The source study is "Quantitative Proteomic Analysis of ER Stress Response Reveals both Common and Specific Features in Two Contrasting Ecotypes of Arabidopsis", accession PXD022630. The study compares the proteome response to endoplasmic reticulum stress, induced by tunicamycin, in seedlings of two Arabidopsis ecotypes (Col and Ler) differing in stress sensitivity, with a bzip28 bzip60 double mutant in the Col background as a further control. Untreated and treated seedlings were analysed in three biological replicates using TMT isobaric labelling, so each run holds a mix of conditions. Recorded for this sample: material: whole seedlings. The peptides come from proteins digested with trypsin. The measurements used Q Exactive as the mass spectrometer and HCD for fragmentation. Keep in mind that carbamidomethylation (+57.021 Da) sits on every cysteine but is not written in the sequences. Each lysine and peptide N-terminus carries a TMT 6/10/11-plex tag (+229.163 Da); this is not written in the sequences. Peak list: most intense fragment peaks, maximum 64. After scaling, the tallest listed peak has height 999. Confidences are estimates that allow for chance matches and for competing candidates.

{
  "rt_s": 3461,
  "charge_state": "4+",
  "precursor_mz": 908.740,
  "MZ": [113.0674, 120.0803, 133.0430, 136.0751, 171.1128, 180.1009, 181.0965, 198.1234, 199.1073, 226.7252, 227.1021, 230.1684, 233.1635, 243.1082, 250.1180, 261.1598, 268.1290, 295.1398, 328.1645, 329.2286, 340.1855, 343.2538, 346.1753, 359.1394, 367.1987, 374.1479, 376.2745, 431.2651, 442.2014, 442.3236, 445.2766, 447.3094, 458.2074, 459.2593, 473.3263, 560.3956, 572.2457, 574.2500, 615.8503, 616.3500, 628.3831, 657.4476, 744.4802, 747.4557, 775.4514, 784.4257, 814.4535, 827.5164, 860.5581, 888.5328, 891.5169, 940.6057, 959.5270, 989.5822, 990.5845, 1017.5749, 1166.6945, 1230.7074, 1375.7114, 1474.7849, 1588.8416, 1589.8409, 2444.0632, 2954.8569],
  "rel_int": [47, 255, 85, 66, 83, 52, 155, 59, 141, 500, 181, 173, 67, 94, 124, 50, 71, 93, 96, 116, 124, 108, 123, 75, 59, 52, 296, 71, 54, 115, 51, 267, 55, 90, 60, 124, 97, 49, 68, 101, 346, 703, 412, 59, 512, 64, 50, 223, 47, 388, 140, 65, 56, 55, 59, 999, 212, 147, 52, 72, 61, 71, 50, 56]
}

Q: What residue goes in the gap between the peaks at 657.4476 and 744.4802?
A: With a residue mass of 87.0320, serine (S) matches the gap of 87.0326.

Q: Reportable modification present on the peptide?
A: Yes, modified as follows: oxidation on M23.

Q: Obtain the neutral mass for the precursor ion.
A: Multiplying (m/z − 1.00728) by 4 gives a neutral mass of 3630.931 Da.

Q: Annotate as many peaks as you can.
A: 120.0803 -> imm F | 133.0430 -> imm C(cam) | 171.1128 -> PT-CO internal | 181.0965 -> PT-H2O internal | 199.1073 -> PT internal | 227.1021 -> EP internal | 230.1684 -> whole tag | 233.1635 -> FL-CO internal | 243.1082 -> NQ internal | 261.1598 -> FL internal | 328.1645 -> PTF-H2O internal | 329.2286 -> y4 2+ | 340.1855 -> LEP internal | 343.2538 -> b1 | 346.1753 -> PTF internal | 359.1394 -> PTC internal | 374.1479 -> CVN internal | 376.2745 -> y1 | 442.3236 -> b2 | 447.3094 -> y2 | 458.2074 -> PTCV internal | 459.2593 -> PTFI internal | 560.3956 -> y3 | 572.2457 -> PTCVN internal | 574.2500 -> PEIM(+15.99)S internal | 615.8503 -> y9 2+ | 616.3500 -> y9 2+ M+1 | 628.3831 -> b4 | 657.4476 -> y4 | 744.4802 -> y5 | 747.4557 -> a5 | 775.4514 -> b5 | 784.4257 -> y12-H2O 2+ | 827.5164 -> y6-CH4SO | 888.5328 -> b6 | 891.5169 -> y6 | 940.6057 -> y7-CH4SO | 989.5822 -> a7 | 990.5845 -> a7 M+1 | 1017.5749 -> b7 | 1166.6945 -> y9-CH4SO | 1230.7074 -> y9 | 1375.7114 -> b10 | 1474.7849 -> b11 | 1588.8416 -> b12 | 1589.8409 -> b12 M+1

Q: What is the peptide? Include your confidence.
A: LVGEFLEPTCVNPTFIINQPEIM(+15.99)SPLAK - near certain

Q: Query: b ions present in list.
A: b1, b2, b4, b5, b6, b7, b10, b11 and b12.